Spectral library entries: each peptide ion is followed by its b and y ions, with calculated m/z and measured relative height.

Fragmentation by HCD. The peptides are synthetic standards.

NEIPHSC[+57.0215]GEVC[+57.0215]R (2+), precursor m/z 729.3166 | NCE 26
175.119 20 y1
244.093 420 b2
357.177 240 b3
434.218 10 y3
502.705 100 y8++
551.232 999 y9++
607.774 170 y10++
672.295 30 y11++
780.313 50 y6
867.345 150 y7
1004.404 60 y8
1101.456 839 y9

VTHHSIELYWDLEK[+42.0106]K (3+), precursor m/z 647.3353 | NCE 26
147.113 110 y1
159.113 10 y2++
201.123 70 b2
317.218 260 y2
338.182 60 b3
402.704 320 b7++
430.729 200 y6++
446.261 150 y3
459.246 539 b8++
475.241 80 b4
512.261 130 y7++
540.777 300 b9++
559.345 350 y4
562.273 70 b5
633.817 110 b10++
674.372 829 y5
675.357 170 b6
691.330 130 b11++
804.400 529 b7
860.451 999 y6
917.484 719 b8
1023.515 320 y7
1080.547 390 b9
1136.599 70 y8
1265.641 30 y9
1381.654 20 b11

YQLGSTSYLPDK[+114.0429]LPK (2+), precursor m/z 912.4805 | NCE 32
147.113 40 y1
244.166 290 y2
292.129 949 b2
357.250 80 y3
405.213 100 b3
462.235 40 b4
599.388 200 y4
766.920 20 y13++
811.467 999 y6
900.410 20 b8
924.551 290 y7
1087.615 200 y8
1174.647 200 y9
1275.694 150 y10
1362.726 130 y11
1419.748 310 y12
1532.832 220 y13